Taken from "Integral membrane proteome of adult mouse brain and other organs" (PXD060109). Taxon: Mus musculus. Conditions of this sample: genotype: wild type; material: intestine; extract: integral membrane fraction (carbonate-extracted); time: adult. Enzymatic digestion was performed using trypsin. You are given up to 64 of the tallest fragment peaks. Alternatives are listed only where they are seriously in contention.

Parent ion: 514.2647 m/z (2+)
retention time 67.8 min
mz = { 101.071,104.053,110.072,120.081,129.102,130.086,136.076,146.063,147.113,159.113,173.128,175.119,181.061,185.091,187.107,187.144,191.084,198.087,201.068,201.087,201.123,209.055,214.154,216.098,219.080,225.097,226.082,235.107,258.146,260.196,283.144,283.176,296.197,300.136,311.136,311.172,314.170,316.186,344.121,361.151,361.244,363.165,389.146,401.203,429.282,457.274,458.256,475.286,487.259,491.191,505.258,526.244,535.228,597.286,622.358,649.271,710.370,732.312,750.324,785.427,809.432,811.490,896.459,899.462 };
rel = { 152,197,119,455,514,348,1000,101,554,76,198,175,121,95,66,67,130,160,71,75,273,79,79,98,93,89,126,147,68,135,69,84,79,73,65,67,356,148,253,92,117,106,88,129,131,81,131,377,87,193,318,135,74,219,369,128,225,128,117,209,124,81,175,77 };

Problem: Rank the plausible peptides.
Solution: QNYFNTIK [confident, 99%]

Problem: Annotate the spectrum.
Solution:
ion	m/z
a1	101.07
imm. F	120.08
y1-H2O	129.10
y1-NH3	130.09
imm. Y	136.08
y1	147.11
NT-H2O internal	198.09
NT internal	216.10
b2-H2O	225.10
b2-NH3	226.08
y2	260.20
YF-CO internal	283.14
YF internal	311.14
y3	361.24
FNT internal	363.17
b3-NH3	389.15
y4-H2O	457.27
y4-NH3	458.26
y4	475.29
precursor-H2O++	505.26
b4-H2O	535.23
y5	622.36
b5-H2O	649.27
b6-H2O	750.32
y6	785.43
y7	899.46

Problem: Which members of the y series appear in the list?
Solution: y1, y2, y3, y4, y5, y6 and y7.

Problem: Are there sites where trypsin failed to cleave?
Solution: It has none.

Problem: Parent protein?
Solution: Alpha-1,3-mannosyl-glycoprotein 4-beta-N-acetylglucosaminyltransferase A (Mgat4a, Q812G0), residues 267 to 274.

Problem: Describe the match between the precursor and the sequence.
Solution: That is an error of +1.4 ppm, since the calculated m/z is 514.2640.